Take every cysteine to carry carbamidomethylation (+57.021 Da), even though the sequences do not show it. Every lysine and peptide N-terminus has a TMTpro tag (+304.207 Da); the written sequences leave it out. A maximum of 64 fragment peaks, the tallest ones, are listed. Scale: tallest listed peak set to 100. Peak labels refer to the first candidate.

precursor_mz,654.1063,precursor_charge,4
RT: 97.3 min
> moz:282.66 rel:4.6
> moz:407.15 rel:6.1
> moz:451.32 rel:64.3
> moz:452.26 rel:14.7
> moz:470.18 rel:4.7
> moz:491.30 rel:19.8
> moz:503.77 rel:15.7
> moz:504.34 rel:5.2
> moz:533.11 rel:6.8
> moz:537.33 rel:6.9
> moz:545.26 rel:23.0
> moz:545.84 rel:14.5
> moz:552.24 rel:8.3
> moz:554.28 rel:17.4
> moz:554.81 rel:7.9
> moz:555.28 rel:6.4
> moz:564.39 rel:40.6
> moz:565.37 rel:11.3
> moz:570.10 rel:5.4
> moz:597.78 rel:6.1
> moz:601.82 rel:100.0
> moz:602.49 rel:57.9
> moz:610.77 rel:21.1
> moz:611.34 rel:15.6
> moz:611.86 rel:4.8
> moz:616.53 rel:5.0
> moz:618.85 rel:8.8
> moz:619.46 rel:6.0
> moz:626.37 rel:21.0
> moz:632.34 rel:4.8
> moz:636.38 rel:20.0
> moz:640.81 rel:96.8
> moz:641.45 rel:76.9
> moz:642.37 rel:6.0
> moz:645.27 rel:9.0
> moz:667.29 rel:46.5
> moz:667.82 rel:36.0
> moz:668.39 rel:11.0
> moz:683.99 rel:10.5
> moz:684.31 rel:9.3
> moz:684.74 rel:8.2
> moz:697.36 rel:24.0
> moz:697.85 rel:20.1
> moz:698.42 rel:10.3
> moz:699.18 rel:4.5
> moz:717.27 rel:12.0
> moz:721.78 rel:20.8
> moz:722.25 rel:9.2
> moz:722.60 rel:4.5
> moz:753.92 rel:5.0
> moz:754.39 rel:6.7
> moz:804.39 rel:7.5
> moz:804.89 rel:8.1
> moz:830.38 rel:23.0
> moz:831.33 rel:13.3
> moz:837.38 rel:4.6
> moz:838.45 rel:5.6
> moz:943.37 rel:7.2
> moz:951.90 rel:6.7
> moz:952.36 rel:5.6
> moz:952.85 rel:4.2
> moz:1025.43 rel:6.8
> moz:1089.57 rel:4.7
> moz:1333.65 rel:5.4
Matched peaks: 451.32 y1+, 564.39 y2+, 282.66 y2++, 640.81 y10++, 697.36 y11++, 753.92 y12++, 804.89 y13++, 503.77 b7++, 1333.65 b10+, 667.29 b10++, 830.38 b14++, 951.90 b17++, 1025.43 b18++, 1089.57 b8-H2O+, 452.26 y1+ iso1, 565.37 y2+ iso1
Ranked matches:
#1 GPDGEFVTLLPDGGGDAFLK, 0.90
Modified residues: only the fixed ones | Chemical formula: C107[13C]14H187N23[15N]4O36 | Monoisotopic mass: 2612.3983 Da | Precursor error: -0.8 ppm | Bonds covered: 8 of 19 | From protein: Glyoxalase PtlL in pentalenolactone biosynthesis (KY5_7427, A0A291QLX5) | Species: Streptomyces formicae

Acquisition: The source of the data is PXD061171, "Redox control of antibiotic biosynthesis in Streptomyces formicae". In terms of species, the sample is from Streptomyces formicae. Experimental condition: material: whole-cell biomass; medium: SFM agar; time: 5 days growth. The protease here was trypsin. Precursors were fragmented using CID; instrument: Orbitrap Eclipse. Fragment m/z values are accurate only to about 0.5.